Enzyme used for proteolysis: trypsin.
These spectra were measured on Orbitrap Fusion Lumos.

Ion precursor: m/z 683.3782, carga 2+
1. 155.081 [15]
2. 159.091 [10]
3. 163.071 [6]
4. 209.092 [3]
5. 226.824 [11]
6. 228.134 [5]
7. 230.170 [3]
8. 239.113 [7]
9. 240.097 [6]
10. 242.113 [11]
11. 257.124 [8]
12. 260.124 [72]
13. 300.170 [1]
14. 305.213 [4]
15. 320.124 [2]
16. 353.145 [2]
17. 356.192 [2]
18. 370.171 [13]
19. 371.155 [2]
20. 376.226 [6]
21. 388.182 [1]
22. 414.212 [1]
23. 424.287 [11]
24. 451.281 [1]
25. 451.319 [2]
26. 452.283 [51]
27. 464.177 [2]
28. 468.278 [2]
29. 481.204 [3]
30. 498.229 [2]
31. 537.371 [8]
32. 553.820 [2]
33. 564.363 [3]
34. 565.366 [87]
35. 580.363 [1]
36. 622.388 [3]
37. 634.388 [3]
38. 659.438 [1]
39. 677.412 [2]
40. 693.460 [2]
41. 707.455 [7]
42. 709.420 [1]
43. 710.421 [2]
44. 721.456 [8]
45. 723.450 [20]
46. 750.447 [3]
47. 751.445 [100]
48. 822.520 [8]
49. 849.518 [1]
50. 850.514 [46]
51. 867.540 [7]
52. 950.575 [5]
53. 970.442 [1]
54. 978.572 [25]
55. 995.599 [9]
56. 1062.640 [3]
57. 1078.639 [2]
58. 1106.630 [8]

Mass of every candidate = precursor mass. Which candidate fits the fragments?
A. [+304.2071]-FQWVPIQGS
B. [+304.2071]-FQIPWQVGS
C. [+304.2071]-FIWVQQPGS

Best fit: C
b and y ions with a match: 2 for A, 2 for B and 9 for C.

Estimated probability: 0.99
Interpreted peaks:
y2: 163.071
y3: 260.124
y4: 388.182
b1: 452.283
b2: 565.366
b3: 751.445
b4: 850.514
b5: 978.572
b6: 1106.630
y3-H2O: 242.113
y4-H2O: 370.171
y4-NH3: 371.155
y5-H2O: 498.229
a1: 424.287
a2: 537.371
a3: 723.450
a4: 822.520
a5: 950.575
a6: 1078.639
internal-PG: 155.081
internal-VQ: 228.134
internal-QQ: 257.124
internal-IW: 300.170
internal-VQQ: 356.192
internal-WVQ: 414.212
Imm-W: 159.091
intact tag: 305.213